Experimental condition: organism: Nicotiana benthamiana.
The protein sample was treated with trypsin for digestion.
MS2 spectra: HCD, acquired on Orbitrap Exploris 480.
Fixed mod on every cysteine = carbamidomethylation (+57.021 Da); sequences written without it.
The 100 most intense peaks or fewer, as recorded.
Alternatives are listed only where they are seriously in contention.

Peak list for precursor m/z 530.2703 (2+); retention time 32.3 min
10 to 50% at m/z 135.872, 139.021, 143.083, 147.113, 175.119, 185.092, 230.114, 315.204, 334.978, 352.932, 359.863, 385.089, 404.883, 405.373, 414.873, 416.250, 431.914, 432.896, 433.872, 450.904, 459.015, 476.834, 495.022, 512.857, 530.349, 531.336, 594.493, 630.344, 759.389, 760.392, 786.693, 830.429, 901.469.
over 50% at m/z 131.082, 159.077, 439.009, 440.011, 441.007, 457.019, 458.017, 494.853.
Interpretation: SAAAEDVTPAK (secure, 99%)
Elemental formula: C44H74N12O18
Calculated mass: 1058.5244 Da
Explained intensity: 31%
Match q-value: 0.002
Residues whose order the peaks leave open: S1-A2, D6-V7, P9-A10
Annotated peaks: 147.113 -> y1; 315.204 -> y3; 416.250 -> y4; 630.344 -> y6; 759.389 -> y7; 830.429 -> y8; 901.469 -> y9; 159.077 -> b2; 230.114 -> b3; 131.082 -> a2; 760.392 -> y7 13C